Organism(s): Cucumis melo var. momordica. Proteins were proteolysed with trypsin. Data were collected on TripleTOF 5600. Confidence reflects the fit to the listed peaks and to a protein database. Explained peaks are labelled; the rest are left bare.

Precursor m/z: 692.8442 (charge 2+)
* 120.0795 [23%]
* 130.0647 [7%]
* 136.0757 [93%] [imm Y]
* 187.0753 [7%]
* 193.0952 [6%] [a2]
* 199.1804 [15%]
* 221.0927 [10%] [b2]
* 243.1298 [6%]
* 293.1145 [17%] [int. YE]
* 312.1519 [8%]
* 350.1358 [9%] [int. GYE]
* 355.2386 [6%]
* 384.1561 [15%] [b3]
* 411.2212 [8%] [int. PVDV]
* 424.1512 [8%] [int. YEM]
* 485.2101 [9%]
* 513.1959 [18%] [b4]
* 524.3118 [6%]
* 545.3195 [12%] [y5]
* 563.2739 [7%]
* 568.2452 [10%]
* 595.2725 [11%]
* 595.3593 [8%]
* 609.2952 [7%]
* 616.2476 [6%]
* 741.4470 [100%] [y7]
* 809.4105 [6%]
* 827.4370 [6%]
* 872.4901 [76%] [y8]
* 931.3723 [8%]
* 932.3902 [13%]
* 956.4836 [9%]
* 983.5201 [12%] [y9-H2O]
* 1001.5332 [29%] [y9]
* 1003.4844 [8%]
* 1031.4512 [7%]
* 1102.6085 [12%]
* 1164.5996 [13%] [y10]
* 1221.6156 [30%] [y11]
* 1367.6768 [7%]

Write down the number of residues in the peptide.
A total of 12 residues.

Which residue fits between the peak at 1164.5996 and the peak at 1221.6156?
Difference 57.0160, in line with glycine (G) (residue mass 57.0215).

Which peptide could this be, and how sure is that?
1. YGYEMPVDVLAK (0.99)